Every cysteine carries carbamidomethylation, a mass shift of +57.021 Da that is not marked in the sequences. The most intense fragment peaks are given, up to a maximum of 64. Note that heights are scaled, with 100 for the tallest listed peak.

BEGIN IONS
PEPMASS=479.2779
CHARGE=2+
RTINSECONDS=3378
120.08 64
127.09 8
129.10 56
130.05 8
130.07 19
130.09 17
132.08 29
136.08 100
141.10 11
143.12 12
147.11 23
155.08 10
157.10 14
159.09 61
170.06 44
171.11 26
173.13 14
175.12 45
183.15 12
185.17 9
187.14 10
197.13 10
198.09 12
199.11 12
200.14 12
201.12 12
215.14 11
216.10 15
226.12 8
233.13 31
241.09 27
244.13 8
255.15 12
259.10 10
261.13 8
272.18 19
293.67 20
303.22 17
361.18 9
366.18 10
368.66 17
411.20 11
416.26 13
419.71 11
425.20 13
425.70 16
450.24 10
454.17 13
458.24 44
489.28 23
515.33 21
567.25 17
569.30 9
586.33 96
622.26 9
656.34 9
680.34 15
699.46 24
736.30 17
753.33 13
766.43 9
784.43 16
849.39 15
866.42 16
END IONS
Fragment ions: {"175.12": "y1 +R", "416.26": "y3 +LQ", "515.33": "y4 +V", "699.46": "y6 +LA", "259.10": "b2 +(+43.01)-SQ", "241.09": "b2-H2O"}
Best match: (+43.01)-SQLAVLQR (tentative, 40%)
Neutral mass: 956.541 Da

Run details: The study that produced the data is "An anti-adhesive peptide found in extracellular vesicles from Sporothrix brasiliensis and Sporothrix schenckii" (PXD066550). Organism: Sporothrix sp. The digestion used trypsin. Instrument = Orbitrap Exploris 480; fragmentation = HCD.